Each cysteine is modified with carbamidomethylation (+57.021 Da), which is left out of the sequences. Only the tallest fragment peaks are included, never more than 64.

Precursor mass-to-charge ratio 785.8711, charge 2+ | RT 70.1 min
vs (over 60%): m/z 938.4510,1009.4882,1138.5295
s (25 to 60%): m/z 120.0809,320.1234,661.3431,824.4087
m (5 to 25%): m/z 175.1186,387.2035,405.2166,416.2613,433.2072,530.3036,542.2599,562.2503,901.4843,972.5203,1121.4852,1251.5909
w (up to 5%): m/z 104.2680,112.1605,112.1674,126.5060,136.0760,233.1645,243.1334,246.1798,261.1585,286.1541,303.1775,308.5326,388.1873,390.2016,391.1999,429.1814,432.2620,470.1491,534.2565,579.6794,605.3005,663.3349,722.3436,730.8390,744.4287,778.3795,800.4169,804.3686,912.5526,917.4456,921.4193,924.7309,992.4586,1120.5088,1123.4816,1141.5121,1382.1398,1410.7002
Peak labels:
ion	m/z
y1 +R	175.12
y2 +Q	303.18
y3 +L	416.26
y4 +N	530.30
y5 +M	661.34
y6 +Y	824.41
y7 +N	938.45
y8 +A	1009.49
y9 +E	1138.53
b3 +GDF	320.12
b4 +L	433.21
b5 +E	562.25
y2-NH3	286.15
y7-NH3	921.42
y8-NH3	992.46
y9-H2O	1120.51
a5	534.26
int. FL-CO	233.16
int. LE	243.13
int. FL	261.16
int. FLE	390.20
F immonium	120.08
Y immonium	136.08
Best match: GDFLEANYMNLQR [high]
Molecular formula: C68H103N19O22S
Monoisotopic mass: 1569.7246 Da
Protein: Complement C3 (C3, P01024)
Precursor neutral mass: 1569.728 Da
Specificity: one end was not made by the enzyme
Residues the ladder does not order: G1-F3

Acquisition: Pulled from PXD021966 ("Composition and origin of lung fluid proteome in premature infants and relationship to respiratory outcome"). Source organism: Homo sapiens. Sample details: material: tracheal aspirate; clinical group: intubated premature infant with lung injury. The proteins underwent trypsin digestion. MS instrument: Q Exactive | fragmentation: HCD.